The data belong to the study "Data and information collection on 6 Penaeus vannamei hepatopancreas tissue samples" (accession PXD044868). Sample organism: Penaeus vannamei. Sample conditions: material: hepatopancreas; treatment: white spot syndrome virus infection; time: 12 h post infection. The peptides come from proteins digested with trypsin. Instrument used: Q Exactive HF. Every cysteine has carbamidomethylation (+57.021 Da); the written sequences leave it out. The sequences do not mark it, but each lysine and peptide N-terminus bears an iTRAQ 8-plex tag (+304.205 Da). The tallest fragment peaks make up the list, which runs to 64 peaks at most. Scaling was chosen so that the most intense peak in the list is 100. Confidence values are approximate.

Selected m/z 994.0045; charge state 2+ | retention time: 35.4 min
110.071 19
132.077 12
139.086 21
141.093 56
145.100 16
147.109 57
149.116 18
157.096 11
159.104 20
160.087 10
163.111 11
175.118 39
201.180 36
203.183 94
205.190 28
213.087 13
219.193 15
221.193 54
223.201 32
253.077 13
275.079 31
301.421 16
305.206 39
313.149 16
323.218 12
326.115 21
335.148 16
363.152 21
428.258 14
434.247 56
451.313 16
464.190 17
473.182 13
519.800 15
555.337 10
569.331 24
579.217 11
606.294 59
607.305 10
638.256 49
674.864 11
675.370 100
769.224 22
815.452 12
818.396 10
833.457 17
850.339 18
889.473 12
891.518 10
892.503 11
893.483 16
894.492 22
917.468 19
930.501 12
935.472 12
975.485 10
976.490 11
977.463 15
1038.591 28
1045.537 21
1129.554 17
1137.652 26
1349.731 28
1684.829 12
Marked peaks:
  305.21 intact tag
  326.12 y2
  434.25 b1
  606.29 b3
  638.26 y5
  675.37 b7^2+
  850.34 y7
  1038.59 b4
  1137.65 b5
  1349.73 b7
Match: EGDKVPDPTNCF
Confidence: 99%
Formula: C72[13C]14H135N21[15N]2O28S; Monoisotopic mass: 1985.9978 Da; Neutral mass: 1985.994 Da